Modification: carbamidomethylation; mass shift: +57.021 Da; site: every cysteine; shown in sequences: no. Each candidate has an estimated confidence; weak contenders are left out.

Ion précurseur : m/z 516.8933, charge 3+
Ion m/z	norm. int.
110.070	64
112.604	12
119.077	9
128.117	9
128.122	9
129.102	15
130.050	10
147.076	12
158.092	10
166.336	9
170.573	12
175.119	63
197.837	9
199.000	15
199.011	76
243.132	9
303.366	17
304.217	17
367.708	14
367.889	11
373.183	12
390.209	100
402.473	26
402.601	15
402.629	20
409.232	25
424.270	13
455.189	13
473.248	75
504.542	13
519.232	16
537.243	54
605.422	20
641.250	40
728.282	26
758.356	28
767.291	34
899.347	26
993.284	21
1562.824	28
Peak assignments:
- 390.209: y3
- 473.248: y4-CH4SO
- 110.070: Imm-H
- 175.119: y1
- 537.243: y4
- 641.250: b6
- 767.291: b8-H2O
- 728.282: b7
- 899.347: b9
- 519.232: y9(2+)
- 455.189: b4
- 373.183: y3-NH3
- 158.092: y1-NH3
- 130.050: b1
Call: [Acetyl]-SSTHGESGNLM[Oxidation]SQR
Estimated probability: 0.99
Elemental formula: C59H97N21O26S; Theoretical neutral mass: 1547.6634 Da; Matched intensity: 54%; Cleavages seen: 9 of 13; Taxon: Schistosoma mansoni; Measured neutral mass: 1547.658 Da

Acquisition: The sample under study is from Schistosoma mansoni. Recorded for this sample: material: esophageal fragment of adult worm; time: adult, 45 days after mouse infection. Enzymatic digestion was performed using trypsin. The data come from Q Exactive HF.